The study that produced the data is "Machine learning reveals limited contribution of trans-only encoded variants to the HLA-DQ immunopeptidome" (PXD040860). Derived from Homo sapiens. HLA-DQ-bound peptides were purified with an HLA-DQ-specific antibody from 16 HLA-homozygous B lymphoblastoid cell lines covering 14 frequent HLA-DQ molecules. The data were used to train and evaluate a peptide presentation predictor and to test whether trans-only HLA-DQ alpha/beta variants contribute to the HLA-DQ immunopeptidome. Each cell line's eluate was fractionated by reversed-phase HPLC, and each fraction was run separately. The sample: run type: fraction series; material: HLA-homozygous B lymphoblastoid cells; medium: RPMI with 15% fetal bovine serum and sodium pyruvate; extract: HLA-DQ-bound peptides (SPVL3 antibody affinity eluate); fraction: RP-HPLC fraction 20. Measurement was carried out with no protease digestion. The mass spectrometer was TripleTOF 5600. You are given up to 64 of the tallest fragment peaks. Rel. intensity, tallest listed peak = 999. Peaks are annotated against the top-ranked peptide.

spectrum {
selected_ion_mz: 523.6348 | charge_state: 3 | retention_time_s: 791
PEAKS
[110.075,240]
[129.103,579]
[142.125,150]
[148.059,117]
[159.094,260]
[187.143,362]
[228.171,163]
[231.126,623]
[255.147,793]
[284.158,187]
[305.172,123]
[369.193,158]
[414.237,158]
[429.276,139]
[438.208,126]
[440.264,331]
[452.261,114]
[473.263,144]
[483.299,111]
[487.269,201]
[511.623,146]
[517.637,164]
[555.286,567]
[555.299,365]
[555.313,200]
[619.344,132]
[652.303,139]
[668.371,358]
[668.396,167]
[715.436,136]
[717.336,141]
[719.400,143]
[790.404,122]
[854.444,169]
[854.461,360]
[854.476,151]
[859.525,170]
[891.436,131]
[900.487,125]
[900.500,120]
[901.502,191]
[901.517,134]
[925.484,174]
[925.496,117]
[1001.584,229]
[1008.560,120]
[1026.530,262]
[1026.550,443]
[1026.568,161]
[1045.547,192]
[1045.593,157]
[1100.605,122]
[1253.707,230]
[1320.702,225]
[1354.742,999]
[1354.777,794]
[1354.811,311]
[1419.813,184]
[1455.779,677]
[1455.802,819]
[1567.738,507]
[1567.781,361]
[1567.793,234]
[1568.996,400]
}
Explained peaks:
* 255.147 = y(2)
* 440.264 = y(4)
* 555.286 = y(5)
* 668.371 = y(6)
* 854.444 = y(7)
* 925.484 = y(8)
* 1026.530 = y(9)
* 1253.707 = y(11)
* 1354.742 = y(12)
* 1455.802 = y(13)
* 715.436 = b(7)
* 901.517 = b(8)
* 719.400 = y(13)-H2O 2+
* 187.143 = a(2)
* 517.637 = p-H2O 3+
* 414.237 = int. LDGK
* 438.208 = int. DGKH
* 487.269 = int. KTAW
* 159.094 = immonium W
ID: ITTVKTAWLDGKHV
Match confidence: 99%
Mods: none; Formula: C72H117N19O20; Precursor error: +6.6 ppm; Matched intensity: 37%; Backbone bonds with an ion: 10 of 13; Taxon: Homo sapiens; Residues the ladder does not order: V4-K5, G11-K12, H13-V14